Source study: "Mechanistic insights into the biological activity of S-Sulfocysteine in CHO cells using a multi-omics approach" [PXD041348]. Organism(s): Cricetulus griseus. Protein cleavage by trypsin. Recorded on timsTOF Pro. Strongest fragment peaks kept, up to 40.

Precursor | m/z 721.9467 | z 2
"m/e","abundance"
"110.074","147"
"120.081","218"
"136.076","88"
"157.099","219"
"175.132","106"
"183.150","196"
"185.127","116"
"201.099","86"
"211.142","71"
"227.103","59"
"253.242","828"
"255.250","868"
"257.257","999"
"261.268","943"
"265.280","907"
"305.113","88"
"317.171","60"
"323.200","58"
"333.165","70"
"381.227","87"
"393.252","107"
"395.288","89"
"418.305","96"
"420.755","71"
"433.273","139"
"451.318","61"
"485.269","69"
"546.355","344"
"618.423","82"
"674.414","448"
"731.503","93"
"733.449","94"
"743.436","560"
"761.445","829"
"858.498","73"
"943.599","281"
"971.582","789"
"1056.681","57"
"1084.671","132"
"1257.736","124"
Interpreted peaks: [(433.273, "b1 +[TMTpro]-Q"), (546.355, "b2 +L"), (674.414, "b3 +Q"), (761.445, "b4 +S"), (858.498, "b5 +P"), (971.582, "b6 +L"), (1084.671, "b7 +I"), (743.436, "b4-H2O"), (733.449, "a4")]
ID: [TMTpro]-QLQSPLIVQL (prob. 0.99)
Modified residues: a TMTpro tag on the N-terminus
Formula: C60[13C]7H116N14[15N]2O18
Matched intensity: 32%
Measured neutral mass: 1441.879 Da
Specificity: one end was not made by the enzyme